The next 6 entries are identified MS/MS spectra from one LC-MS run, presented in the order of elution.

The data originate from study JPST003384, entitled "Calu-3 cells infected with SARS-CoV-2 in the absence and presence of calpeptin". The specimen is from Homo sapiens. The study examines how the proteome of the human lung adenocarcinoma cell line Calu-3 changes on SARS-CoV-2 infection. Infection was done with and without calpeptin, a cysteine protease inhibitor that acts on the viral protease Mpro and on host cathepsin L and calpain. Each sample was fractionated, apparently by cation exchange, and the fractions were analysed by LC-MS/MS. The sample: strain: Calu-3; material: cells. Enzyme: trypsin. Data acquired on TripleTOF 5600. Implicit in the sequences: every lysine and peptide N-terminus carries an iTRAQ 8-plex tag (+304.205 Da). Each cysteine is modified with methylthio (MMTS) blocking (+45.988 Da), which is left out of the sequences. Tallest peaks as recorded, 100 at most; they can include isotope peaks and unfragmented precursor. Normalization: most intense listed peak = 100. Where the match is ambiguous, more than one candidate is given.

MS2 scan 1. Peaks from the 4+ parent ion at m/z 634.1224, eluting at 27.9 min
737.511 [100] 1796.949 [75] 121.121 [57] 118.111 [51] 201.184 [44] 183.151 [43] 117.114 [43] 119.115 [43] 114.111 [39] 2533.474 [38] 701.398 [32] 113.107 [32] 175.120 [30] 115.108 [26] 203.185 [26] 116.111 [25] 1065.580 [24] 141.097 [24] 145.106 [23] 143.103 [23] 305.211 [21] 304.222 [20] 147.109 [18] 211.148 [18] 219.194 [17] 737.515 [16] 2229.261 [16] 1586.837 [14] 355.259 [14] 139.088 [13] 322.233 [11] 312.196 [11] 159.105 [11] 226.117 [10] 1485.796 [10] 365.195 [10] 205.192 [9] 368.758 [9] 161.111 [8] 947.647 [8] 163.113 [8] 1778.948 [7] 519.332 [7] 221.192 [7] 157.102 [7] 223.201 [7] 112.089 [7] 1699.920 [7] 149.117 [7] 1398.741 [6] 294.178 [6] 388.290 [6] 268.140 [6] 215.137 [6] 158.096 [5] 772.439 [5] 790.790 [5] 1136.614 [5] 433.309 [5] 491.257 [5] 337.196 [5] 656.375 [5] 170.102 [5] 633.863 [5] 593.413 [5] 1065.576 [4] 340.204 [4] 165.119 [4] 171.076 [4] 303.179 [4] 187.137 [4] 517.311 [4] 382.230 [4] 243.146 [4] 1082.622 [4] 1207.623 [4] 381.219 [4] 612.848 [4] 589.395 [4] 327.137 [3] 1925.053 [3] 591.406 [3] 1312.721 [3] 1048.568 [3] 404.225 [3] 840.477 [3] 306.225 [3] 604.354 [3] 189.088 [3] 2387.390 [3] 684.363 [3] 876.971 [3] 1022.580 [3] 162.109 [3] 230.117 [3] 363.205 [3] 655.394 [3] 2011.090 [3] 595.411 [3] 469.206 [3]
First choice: KPLTSSSAAPQRPISTQR
Est. probability: 99%
PTMs: only the fixed ones
Source protein: Microtubule-associated protein RP/EB family member 1 (MAPRE1, Q15691)
Ion assignments: y1 175.12, y2 303.18, y3 404.23, y4 491.26, y5 604.35, y6 701.40, y9 1082.62, y11²⁺ 612.85, y12²⁺ 656.38, y13 1398.74, y14 1485.80, y15 1586.84, y16 1699.92, y17 1796.95, b1 737.51, b3 947.65, b7²⁺ 655.39, y6-NH3 684.36, y7-NH3 840.48, y9-NH3 1065.58, y10-NH3 1136.61, y17-H2O 1778.95, precursor 2533.47, int SAA 230.12, int PLT 312.20, immonium R-NH3 112.09, whole tag 305.21, reporter 113.11, reporter 114.11, reporter 115.11, reporter 116.11, reporter 117.11, reporter 118.11, reporter 119.12, reporter 121.12

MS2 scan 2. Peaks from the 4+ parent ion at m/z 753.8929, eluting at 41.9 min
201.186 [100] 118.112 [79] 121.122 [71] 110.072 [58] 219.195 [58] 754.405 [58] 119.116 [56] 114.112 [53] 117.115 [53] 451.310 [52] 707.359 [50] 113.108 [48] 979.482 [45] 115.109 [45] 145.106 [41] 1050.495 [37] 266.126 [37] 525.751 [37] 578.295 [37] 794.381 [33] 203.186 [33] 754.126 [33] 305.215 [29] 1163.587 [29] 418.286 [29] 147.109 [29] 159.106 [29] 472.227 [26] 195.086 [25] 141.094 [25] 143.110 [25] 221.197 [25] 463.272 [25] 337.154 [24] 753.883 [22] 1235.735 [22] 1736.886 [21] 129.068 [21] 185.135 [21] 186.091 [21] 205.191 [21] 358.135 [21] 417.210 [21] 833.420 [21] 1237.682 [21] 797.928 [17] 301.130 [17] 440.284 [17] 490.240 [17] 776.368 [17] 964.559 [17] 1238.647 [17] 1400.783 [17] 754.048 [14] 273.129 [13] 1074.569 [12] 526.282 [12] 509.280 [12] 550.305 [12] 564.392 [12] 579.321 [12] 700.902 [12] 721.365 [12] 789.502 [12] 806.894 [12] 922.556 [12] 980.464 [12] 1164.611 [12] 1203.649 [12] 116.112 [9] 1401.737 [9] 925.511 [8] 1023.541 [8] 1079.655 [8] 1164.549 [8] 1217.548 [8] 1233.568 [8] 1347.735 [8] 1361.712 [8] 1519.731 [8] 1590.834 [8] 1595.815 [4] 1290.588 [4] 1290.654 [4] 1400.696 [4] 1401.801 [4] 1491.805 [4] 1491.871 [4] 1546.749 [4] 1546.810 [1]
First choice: SADESGQALLAAGHYASDEVREK
Est. probability: 90%
PTMs: only the fixed ones
Source protein: Spectrin alpha chain, non-erythrocytic 1 (SPTAN1, Q13813)
Ion assignments: y1 451.31, y5 964.56, y8 1237.68, y12²⁺ 833.42, y13 1736.89, b2 463.27, b4 707.36, b5 794.38, b7 979.48, b8 1050.50, b9 1163.59, b5-H2O 776.37, b12-NH3 1401.74, b14-NH3 1595.82, a3 550.31, int AGH 266.13, immonium H 110.07, whole tag 305.22, reporter 113.11, reporter 114.11, reporter 115.11, reporter 116.11, reporter 117.12, reporter 118.11, reporter 119.12, reporter 121.12

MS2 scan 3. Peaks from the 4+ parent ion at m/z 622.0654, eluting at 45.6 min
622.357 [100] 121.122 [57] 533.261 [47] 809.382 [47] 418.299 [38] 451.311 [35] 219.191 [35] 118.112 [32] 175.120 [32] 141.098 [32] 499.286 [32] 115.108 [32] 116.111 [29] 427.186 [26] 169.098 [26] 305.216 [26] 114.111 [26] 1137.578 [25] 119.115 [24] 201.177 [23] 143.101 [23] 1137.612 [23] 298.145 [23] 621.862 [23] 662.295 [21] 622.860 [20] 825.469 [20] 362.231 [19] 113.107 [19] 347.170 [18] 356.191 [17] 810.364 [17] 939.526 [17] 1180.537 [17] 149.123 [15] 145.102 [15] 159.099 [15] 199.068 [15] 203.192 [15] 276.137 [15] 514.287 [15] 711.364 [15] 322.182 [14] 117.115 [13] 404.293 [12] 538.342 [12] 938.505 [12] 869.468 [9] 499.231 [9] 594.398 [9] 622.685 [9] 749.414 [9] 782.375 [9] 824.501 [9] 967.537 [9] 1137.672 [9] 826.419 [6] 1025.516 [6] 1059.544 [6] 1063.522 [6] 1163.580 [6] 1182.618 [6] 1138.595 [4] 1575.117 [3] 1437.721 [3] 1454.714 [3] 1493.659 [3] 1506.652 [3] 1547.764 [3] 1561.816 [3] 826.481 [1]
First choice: GHPDLQGQPAEEIFESVGDR
Est. probability: 99%
PTMs: only the fixed ones
Source protein: Protein ERGIC-53 (LMAN1, P49257)
Ion assignments: y1 175.12, y3 347.17, y5 533.26, y6 662.30, y7 809.38, y10 1180.54, b1 362.23, b2 499.29, b4 711.36, b4²⁺ 356.19, b8 1137.61, b12²⁺ 782.38, reporter 113.11, reporter 114.11, reporter 115.11, reporter 116.11, reporter 117.12, reporter 118.11, reporter 119.12, reporter 121.12

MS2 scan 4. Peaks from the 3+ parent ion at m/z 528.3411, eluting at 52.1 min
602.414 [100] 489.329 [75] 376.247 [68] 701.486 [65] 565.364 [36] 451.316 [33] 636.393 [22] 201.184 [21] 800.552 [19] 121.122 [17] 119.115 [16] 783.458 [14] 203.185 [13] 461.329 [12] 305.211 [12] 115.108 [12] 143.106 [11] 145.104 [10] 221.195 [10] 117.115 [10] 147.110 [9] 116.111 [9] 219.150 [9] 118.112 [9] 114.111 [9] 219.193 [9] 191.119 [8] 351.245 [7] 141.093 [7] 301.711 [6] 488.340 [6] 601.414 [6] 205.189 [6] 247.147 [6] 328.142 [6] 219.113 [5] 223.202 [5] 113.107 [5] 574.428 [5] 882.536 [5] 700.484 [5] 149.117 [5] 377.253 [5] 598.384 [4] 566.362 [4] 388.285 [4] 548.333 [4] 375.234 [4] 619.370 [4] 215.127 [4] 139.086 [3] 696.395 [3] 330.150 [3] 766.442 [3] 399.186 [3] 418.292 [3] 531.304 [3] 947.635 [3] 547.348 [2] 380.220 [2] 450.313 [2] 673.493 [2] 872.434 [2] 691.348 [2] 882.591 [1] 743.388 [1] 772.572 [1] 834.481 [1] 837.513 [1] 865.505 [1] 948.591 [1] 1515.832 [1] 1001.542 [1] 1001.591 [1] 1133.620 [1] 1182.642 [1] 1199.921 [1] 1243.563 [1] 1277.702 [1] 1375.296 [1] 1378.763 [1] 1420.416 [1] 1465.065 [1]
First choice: AILVVFANK
Est. probability: 99%
PTMs: only the fixed ones
Source protein: ADP-ribosylation factor-like protein 1 (ARL1, P40616)
Ion assignments: y1 451.32, y2 565.36, y3 636.39, y4 783.46, y5 882.54, b1 376.25, b2 489.33, b3 602.41, b4 701.49, b5 800.55, b6 947.64, y2-H2O 547.35, y2-NH3 548.33, y3-NH3 619.37, y4-NH3 766.44, y5-NH3 865.51, a2 461.33, a3 574.43, a4 673.49, int FA-CO 191.12, int FA 219.11, whole tag 305.21, reporter 113.11, reporter 114.11, reporter 115.11, reporter 116.11, reporter 117.12, reporter 118.11, reporter 119.12, reporter 121.12, b1+i 377.25

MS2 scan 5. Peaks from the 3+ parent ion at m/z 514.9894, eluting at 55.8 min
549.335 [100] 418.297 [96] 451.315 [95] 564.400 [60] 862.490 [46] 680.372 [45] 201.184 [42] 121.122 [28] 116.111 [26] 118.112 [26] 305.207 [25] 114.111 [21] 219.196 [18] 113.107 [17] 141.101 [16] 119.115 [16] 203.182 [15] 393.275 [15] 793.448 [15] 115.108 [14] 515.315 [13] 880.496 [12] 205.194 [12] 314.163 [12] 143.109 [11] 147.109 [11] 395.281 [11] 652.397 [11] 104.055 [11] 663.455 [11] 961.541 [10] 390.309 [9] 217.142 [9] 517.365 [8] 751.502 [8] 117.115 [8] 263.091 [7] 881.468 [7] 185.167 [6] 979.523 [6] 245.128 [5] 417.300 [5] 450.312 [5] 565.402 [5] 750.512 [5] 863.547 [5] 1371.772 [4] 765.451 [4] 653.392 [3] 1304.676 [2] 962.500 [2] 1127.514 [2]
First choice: IMMLSVLK
Est. probability: 99%
PTMs: only the fixed ones
Source protein: UDP-glucose:glycoprotein glucosyltransferase 1 (UGGT1, Q9NYU2)
Ion assignments: y1 451.32, y2 564.40, y3 663.46, y4 750.51, b1 418.30, b2 549.34, b3 680.37, b4 793.45, b5 880.50, b5-H2O 862.49, b6-H2O 961.54, a1 390.31, immonium M 104.06, reporter 113.11, reporter 114.11, reporter 115.11, reporter 116.11, reporter 117.12, reporter 118.11, reporter 119.12, reporter 121.12, y2+i 565.40

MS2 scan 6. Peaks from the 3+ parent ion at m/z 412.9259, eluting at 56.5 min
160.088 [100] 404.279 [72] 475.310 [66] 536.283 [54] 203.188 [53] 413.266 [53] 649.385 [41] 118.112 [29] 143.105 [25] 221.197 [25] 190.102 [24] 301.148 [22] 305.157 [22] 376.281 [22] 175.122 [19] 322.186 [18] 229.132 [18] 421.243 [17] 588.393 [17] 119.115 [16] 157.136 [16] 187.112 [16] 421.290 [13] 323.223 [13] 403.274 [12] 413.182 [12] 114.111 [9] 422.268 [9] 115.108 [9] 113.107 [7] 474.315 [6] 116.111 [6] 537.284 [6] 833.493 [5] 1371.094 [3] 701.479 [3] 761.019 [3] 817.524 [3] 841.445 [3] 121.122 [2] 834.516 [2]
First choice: VALLDVFR
Est. probability: 98%
PTMs: only the fixed ones
Source protein: DNA replication licensing factor MCM3 (MCM3, P25205)
Ion assignments: y2 322.19, y4 536.28, y7 833.49, b1 404.28, b2 475.31, b3 588.39, b4 701.48, y2-NH3 305.16, a1 376.28, reporter 113.11, reporter 114.11, reporter 115.11, reporter 116.11, reporter 118.11, reporter 119.12, reporter 121.12, y4+i 537.28